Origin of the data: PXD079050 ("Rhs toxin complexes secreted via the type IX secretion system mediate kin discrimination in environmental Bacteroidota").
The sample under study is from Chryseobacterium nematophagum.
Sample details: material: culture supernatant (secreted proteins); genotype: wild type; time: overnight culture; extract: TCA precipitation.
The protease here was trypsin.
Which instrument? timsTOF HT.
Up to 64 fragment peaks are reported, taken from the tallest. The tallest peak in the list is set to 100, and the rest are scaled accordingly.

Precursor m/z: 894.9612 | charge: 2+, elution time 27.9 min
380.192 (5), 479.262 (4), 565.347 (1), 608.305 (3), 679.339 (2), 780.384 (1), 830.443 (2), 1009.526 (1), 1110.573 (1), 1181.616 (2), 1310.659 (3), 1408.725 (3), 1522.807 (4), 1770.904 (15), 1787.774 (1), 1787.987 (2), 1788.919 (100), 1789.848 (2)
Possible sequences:
1) EHLVEATN(+0.98)TEVKVYR (confidence 0.85)
Modifications: deamidation on N8
Calculated monoisotopic mass: 1787.9054 Da
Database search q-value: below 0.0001
Precursor neutral mass: 1787.908 Da
Marked peaks:
- 565.35: y4
- 1009.53: y8
- 1110.57: y9
- 1181.62: y10
- 1310.66: y11
- 1522.81: y13
- 830.44: y14²⁺
- 380.19: b3
- 479.26: b4
- 608.31: b5
- 679.34: b6
- 780.38: b7
- 1788.92: parent